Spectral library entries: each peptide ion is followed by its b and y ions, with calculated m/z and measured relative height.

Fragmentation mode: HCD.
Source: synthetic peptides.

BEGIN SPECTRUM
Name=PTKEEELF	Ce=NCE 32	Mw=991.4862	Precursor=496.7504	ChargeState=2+
mz | height | assignment
--- | --- | ---
166.086 | 100 | y1
714.330 | 64 | b6
827.415 | 22 | b7
414.211 | 20 | b7(2+)
456.245 | 19 | b4
279.170 | 18 | y2
357.669 | 17 | b6(2+)
327.203 | 14 | b3
895.441 | 13 | y7
585.288 | 11 | b5
199.108 | 10 | b2
794.393 | 9 | y6
END SPECTRUM

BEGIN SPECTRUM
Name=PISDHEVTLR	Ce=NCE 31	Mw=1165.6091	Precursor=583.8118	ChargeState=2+
mz | height | assignment
--- | --- | ---
956.480 | 100 | y8
478.743 | 66 | y8(2+)
535.285 | 43 | y9(2+)
754.421 | 40 | y6
211.144 | 27 | b2
617.362 | 21 | y5
377.714 | 18 | y6(2+)
413.203 | 16 | b4
869.448 | 16 | y7
488.319 | 15 | y4
175.119 | 13 | y1
1069.564 | 12 | y9
389.251 | 9 | y3
298.176 | 8 | b3
435.227 | 6 | y7(2+)
550.262 | 6 | b5
679.305 | 5 | b6
778.373 | 4 | b7
288.203 | 2 | y2
879.421 | 2 | b8
992.505 | 2 | b9
440.214 | 1 | b8(2+)
END SPECTRUM

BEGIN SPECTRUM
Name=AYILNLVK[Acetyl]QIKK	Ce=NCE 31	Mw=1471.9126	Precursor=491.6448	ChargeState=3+
mz | height | assignment
--- | --- | ---
563.371 | 100 | y9(2+)
619.913 | 93 | y10(2+)
785.524 | 64 | y6
235.108 | 61 | b2
686.456 | 61 | y5
506.829 | 60 | y8(2+)
1012.651 | 59 | y8
898.608 | 35 | y7
449.808 | 18 | y7(2+)
147.113 | 17 | y1
275.208 | 15 | y2
701.445 | 13 | y11(2+)
1125.735 | 13 | y9
516.350 | 11 | y4
348.192 | 8 | b3
388.292 | 6 | y3
393.266 | 6 | y6(2+)
343.732 | 2 | y5(2+)
688.403 | 2 | b6
575.319 | 1 | b5
END SPECTRUM

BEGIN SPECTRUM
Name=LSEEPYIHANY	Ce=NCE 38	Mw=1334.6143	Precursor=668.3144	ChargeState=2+
mz | height | assignment
--- | --- | ---
504.220 | 100 | y4
201.123 | 42 | b2
877.420 | 30 | y7
617.304 | 17 | y5
182.081 | 13 | y1
459.209 | 13 | b4
330.166 | 9 | b3
439.214 | 9 | y7(2+)
780.367 | 8 | y6
296.124 | 7 | y2
719.325 | 5 | b6
832.409 | 5 | b7
367.161 | 4 | y3
1222.537 | 3 | y10
1006.463 | 2 | y8
1135.505 | 2 | y9
END SPECTRUM

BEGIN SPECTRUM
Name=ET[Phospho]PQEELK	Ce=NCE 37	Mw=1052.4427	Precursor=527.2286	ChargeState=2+
mz | height | assignment
--- | --- | ---
743.393 | 100 | y6
260.197 | 86 | y2
147.113 | 80 | y1
372.200 | 66 | y6(2+)
518.282 | 62 | y4
646.341 | 61 | y5
389.239 | 23 | y3
311.064 | 14 | b2
END SPECTRUM

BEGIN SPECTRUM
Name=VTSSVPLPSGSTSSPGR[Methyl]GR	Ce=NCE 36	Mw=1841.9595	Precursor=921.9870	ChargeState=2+
mz | height | assignment
--- | --- | ---
685.363 | 100 | y14(2+)
580.294 | 47 | y12(2+)
1369.718 | 38 | y14
1159.581 | 29 | y12
201.123 | 24 | b2
375.187 | 17 | b4
556.331 | 13 | y5
734.897 | 12 | y15(2+)
821.929 | 10 | y17(2+)
872.453 | 7 | y18(2+)
730.395 | 6 | y7
474.256 | 5 | b5
778.413 | 5 | y16(2+)
END SPECTRUM

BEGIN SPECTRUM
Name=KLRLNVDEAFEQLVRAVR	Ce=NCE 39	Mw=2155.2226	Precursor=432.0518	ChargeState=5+
mz | height | assignment
--- | --- | ---
485.793 | 100 | y8(2+)
421.272 | 84 | y7(2+)
175.119 | 53 | y1
420.259 | 50 | b7(2+)
559.327 | 44 | y9(2+)
357.243 | 34 | y6(2+)
345.224 | 26 | y3
839.510 | 24 | b7
484.780 | 23 | b8(2+)
300.701 | 17 | y5(2+)
625.414 | 16 | b5
520.298 | 11 | b9(2+)
251.166 | 10 | y4(2+)
968.552 | 10 | b8
362.745 | 8 | b6(2+)
724.483 | 8 | b6
274.187 | 7 | y2
313.211 | 7 | b5(2+)
398.287 | 6 | b3
511.371 | 4 | b4
1039.589 | 4 | b9
594.846 | 3 | y10(2+)
600.394 | 3 | y5
END SPECTRUM

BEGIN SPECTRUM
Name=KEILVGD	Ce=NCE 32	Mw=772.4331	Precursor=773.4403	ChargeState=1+
mz | height | assignment
--- | --- | ---
583.381 | 100 | b5
371.229 | 94 | b3
484.313 | 81 | b4
258.145 | 46 | b2
290.135 | 18 | y3
640.403 | 11 | b6
403.219 | 7 | y4
516.303 | 6 | y5
191.066 | 2 | y2
END SPECTRUM

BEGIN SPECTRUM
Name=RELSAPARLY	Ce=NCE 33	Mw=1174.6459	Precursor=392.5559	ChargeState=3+
mz | height | assignment
--- | --- | ---
619.356 | 100 | y5
522.303 | 71 | y4
486.267 | 56 | b4
310.182 | 44 | y5(2+)
286.151 | 27 | b2
557.304 | 22 | b5
399.235 | 18 | b3
451.266 | 9 | y3
182.081 | 7 | y1
441.251 | 7 | b8(2+)
690.393 | 5 | y6
295.165 | 3 | y2
END SPECTRUM

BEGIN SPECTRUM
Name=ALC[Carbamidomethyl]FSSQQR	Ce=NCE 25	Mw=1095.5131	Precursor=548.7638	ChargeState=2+
mz | height | assignment
--- | --- | ---
456.703 | 100 | y7(2+)
752.369 | 72 | y6
912.399 | 59 | y7
605.300 | 58 | y5
345.159 | 35 | b3
518.268 | 22 | y4
185.128 | 21 | b2
513.245 | 8 | y8(2+)
303.178 | 6 | y2
431.236 | 6 | y3
175.119 | 4 | y1
492.228 | 3 | b4
579.260 | 3 | b5
END SPECTRUM

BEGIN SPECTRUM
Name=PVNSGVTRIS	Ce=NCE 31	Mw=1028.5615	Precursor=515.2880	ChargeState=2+
mz | height | assignment
--- | --- | ---
833.448 | 100 | y8
197.128 | 39 | b2
719.405 | 24 | y7
632.373 | 20 | y6
932.516 | 19 | y9
311.171 | 16 | b3
476.283 | 10 | y4
406.225 | 9 | b8(2+)
398.203 | 6 | b4
462.767 | 6 | b9(2+)
575.351 | 5 | y5
106.050 | 2 | y1
375.235 | 2 | y3
455.225 | 2 | b5
554.293 | 1 | b6
END SPECTRUM